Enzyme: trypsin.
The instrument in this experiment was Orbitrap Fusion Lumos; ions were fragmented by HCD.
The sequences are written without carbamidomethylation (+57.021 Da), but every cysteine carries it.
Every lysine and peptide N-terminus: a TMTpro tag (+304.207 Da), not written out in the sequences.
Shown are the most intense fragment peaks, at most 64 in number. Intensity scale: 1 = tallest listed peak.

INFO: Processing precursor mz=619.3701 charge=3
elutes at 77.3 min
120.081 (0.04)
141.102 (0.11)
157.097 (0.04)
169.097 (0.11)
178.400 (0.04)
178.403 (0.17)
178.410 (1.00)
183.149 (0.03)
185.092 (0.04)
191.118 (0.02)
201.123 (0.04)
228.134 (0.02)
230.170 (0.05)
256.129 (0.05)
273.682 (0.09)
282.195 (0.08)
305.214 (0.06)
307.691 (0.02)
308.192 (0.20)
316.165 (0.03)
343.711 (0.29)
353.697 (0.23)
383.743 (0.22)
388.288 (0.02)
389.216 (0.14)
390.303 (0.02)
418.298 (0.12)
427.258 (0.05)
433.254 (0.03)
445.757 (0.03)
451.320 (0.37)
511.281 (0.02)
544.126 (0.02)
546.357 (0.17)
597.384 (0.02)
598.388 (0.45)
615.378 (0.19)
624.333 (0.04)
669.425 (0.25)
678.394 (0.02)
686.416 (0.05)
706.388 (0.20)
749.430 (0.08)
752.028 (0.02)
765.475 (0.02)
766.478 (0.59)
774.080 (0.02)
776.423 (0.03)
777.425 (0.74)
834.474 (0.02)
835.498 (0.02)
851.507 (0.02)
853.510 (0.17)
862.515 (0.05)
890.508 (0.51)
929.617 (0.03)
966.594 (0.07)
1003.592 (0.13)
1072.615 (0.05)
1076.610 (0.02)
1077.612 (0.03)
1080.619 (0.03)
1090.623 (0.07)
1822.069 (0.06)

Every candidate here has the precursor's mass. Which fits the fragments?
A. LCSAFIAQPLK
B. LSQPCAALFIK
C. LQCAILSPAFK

Best fit: C
b and y ions that find a matching peak: 2 for A, 2 for B and 15 for C.

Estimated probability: 99%
Fragment assignments: immonium F (120.081), internal-PA-CO (141.102), internal-SP-CO (157.097), internal-PA (169.097), internal-SP (185.092), internal-LS (201.123), internal-SPA (256.129), cleaved tag (305.214), internal-PAF (316.165), y4^2+ (383.743), a1 (390.303), b1 (418.298), y5^2+ (427.258), y1 (451.320), b2 (546.357), y2 (598.388), y3 (669.425), a3 (678.394), b3 (706.388), a4 (749.430), y4 (766.478), b4 (777.425), y5-H2O (835.498), y5 (853.510), a5 (862.515), b5 (890.508), y6 (966.594), b6 (1003.592), b7-H2O (1072.615), b7 (1090.623)